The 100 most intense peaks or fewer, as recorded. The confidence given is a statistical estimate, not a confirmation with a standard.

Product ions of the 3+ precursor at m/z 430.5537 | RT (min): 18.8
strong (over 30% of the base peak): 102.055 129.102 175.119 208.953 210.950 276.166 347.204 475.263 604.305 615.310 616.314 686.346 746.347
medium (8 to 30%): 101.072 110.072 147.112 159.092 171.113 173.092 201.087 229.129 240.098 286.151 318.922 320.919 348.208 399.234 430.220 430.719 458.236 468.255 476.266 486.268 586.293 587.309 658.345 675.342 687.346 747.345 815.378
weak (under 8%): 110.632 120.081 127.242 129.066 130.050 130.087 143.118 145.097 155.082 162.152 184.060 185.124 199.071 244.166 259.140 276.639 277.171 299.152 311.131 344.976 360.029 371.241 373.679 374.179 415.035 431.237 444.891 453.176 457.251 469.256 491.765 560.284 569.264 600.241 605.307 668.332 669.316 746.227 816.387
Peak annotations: y1+ (175.119); y2+ (276.166); y3+ (347.204); y4+ (475.263); y5+ (604.305); y6+ (675.342); b2+ (286.151); b3+ (399.234); b4+ (486.268); b5+ (615.310); b6+ (686.346); y2-NH3+ (259.140); y4-H2O+ (457.251); y4-NH3+ (458.236); y4-H2O++ (229.129); y5-H2O+ (586.293); b4-H2O+ (468.255); b5-H2O++ (299.152); b6-H2O+ (668.332); b6-NH3+ (669.316); a3+ (371.241); AT-CO internal (145.097); AT-H2O internal (155.082); AT internal (173.092); EA internal (201.087); imm Q (101.072); imm E (102.055); y2+ isotope (277.171); y3+ isotope (348.208); b4-H2O+ isotope (469.256); y4+ isotope (476.266); y5+ isotope (605.307); b5+ isotope (616.314); b6+ isotope (687.346)
Best match: RELSEAEQATR
Estimated confidence: 0.99
Molecular formula: C51H88N18O21 | Error: +1.6 ppm | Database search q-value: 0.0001 | Order taken from the database: R1-E2

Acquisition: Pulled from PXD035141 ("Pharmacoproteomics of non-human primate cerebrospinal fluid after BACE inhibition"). This one is from Macaca mulatta. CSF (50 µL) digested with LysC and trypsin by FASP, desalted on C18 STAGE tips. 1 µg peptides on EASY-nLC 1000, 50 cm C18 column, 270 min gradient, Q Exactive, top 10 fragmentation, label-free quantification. The sample: material: cerebrospinal fluid. Protease used: trypsin. MS instrument: Q Exactive | fragmentation: HCD.